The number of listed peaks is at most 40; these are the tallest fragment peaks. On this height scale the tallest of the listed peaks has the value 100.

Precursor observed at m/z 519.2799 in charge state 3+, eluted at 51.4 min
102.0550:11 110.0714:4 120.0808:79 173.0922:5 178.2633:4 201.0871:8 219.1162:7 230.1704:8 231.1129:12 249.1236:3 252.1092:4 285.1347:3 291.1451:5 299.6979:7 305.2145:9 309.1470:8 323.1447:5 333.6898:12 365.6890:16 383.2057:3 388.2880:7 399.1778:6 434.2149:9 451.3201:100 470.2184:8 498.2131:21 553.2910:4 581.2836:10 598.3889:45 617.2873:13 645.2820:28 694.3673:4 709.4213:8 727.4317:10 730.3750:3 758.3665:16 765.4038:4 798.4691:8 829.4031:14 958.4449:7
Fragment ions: 102.06 -> imm(E); 110.07 -> imm(H); 120.08 -> imm(F); 173.09 -> internal-AE-CO; 201.09 -> internal-AE; 219.12 -> a2; 252.11 -> internal-NH; 285.13 -> internal-HF; 299.70 -> y2++; 305.21 -> tag ion; 323.14 -> b5++; 399.18 -> internal-NHF; 434.21 -> b4-CH4SO; 451.32 -> y1; 470.22 -> a4; 498.21 -> b4; 581.28 -> b5-CH4SO; 598.39 -> y2; 617.29 -> a5; 645.28 -> b5; 694.37 -> b6-CH4SO; 709.42 -> y3-H2O; 727.43 -> y3; 730.38 -> a6; 758.37 -> b6; 765.40 -> b7-CH4SO; 798.47 -> y4; 829.40 -> b7; 958.44 -> b8
Likeliest peptide: M(ox)VNHFIAEFK(tmtpro) 55%; else MVNH(ox)FIAEFK(tmtpro) 40%
Localization is not certain.
Source protein: Heat shock cognate 71 kDa protein (Hspa8, P63017); Protein positions: 237-246

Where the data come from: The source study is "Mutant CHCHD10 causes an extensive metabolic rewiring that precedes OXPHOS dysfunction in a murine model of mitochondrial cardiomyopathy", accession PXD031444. The sample originates from Mus musculus. Sample details: material: heart. Proteins were proteolysed with trypsin. Spectra were recorded on Orbitrap Fusion Lumos using HCD fragmentation.